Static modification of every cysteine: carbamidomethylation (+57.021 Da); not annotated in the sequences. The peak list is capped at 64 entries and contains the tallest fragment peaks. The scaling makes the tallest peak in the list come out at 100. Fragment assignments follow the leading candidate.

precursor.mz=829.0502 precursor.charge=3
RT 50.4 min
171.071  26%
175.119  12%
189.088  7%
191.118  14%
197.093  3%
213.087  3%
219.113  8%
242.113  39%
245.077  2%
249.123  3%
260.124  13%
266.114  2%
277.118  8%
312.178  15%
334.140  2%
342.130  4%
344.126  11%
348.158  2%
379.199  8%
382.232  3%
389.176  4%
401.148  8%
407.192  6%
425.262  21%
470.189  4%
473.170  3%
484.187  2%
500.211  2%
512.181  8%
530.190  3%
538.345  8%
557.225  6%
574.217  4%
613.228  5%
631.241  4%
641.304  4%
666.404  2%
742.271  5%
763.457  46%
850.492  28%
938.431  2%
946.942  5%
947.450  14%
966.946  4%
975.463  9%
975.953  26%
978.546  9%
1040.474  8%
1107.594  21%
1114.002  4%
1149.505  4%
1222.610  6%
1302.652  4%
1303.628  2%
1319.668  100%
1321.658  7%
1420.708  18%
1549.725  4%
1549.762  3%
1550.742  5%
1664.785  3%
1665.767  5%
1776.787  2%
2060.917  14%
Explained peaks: y11 at 1319.668 | y6 at 763.457 | b3-18 at 242.113 | y7 at 850.492 | y3 at 425.262 | y9 at 1107.594 | y12 at 1420.708 | y2 at 312.178 | y18-18 at 2060.917 | int AF-28 at 191.118 | b3 at 260.124 | y1 at 175.119 | int PMD at 344.126 | y8 at 978.546 | y17^2 at 975.463 | int GPMD at 401.148 | int FE at 277.118 | int AF at 219.113 | y4 at 538.345 | a4 at 379.199 | b2 at 189.088 | b4 at 407.192 | y10 at 1222.610 | y16^2 at 946.942 | y17-17^2 at 966.946 | int PMDET at 574.217 | int PDE at 342.130 | int PDEQ at 470.189 | b4-18 at 389.176 | y11-17 at 1302.652 | int PD at 213.087 | int PMDE at 473.170 | int FE-28 at 249.123 | y6^2 at 382.232 | y14 at 1664.785 | y13 at 1549.762 | y5 at 666.404 | y16-17^2 at 938.431 | int AFE at 348.158 | int FEG at 334.140 | int DE at 245.077
Peptide candidates:
1. STAFEGPMDETPDEQSPQILHR	almost certain, 99%
PTMs: none | Elemental formula: C105H161N29O39S | Calculated monoisotopic mass: 2484.1227 Da | Explained intensity: 76% | Species: Sordaria macrospora | Observed mass: 2484.129 Da

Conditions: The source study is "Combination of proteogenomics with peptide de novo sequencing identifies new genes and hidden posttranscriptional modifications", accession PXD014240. The origin of the sample is Sordaria macrospora. Conditions of this sample: strain: R19027 (wild type); genotype: wild type; genome: PRJNA391581; material: mycelium; time: 7 days; medium: BMM liquid medium; method: trypsin digestion, pH 8. Protein digestion was performed with trypsin.